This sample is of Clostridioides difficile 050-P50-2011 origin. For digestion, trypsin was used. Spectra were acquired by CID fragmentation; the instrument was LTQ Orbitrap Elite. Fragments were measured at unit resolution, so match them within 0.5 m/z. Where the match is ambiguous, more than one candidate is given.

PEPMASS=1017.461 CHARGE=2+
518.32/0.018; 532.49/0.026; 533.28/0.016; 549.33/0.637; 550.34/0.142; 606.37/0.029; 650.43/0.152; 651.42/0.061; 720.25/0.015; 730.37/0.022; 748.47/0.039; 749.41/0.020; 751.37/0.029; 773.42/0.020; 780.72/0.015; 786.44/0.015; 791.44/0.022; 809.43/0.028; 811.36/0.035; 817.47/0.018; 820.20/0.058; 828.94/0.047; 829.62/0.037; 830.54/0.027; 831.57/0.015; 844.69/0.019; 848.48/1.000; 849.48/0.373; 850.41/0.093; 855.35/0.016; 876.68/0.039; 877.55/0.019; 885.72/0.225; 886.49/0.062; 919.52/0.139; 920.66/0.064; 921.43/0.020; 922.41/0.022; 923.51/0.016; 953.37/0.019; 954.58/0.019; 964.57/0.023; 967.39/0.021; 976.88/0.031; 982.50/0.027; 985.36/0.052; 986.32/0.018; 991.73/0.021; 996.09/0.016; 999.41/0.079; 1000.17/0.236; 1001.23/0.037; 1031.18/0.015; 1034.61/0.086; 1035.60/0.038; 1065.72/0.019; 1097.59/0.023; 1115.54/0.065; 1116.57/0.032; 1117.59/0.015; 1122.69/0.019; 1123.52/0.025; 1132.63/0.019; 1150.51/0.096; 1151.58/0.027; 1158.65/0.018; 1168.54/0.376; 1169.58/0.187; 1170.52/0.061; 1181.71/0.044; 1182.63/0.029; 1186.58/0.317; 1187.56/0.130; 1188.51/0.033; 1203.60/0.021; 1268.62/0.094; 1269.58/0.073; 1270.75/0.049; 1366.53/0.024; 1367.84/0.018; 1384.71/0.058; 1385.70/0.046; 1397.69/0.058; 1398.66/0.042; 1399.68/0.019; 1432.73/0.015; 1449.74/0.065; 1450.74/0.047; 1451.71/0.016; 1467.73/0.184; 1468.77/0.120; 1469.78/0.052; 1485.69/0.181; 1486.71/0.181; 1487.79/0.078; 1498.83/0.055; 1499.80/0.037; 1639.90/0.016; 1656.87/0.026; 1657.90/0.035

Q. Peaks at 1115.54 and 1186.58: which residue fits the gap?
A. Difference 71.04, in line with alanine (A) (residue mass 71.04).

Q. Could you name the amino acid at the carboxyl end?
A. Arginine [R].

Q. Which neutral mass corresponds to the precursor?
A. Applying (m/z − 1.00728) × 2 yields 2032.907 Da.

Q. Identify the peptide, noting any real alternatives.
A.
1. TYIGTTESM(ox)DAPTTPNYR	99%

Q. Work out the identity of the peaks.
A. y4 (549.33); y5 (650.43); y6 (751.37); y7 (848.48); y8 (919.52); y9 (1034.61); y10 (1181.71); y11 (1268.62); y12 (1397.69); y13 (1498.83); y15 (1656.87); y15^2+ (828.94); y16^2+ (885.72); b10 (1115.54); b11 (1186.58); b13 (1384.71); b14 (1485.69); b7-H2O (748.47); b9-H2O (982.50); b10-H2O (1097.59); b11-H2O (1168.54); b14-H2O (1467.73); y4 iso1 (550.34); y5 iso1 (651.42); b7-H2O iso1 (749.41); y7 iso1 (849.48); y8 iso1 (920.66); y9 iso1 (1035.60); b10 iso1 (1116.57); b11-H2O iso1 (1169.58); y10 iso1 (1182.63); b11 iso1 (1187.56); y11 iso1 (1269.58); b13 iso1 (1385.70); y12 iso1 (1398.66); b14-H2O iso1 (1468.77); b14 iso1 (1486.71); y13 iso1 (1499.80)

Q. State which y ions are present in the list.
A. y4, y5, y6, y7, y8, y9, y10, y11, y12, y13, y15 and y16.

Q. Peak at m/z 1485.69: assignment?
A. The ion b14 accounts for m/z 1485.69: the first 14 residues (TYIGTTESMDAPTT), charge 1+.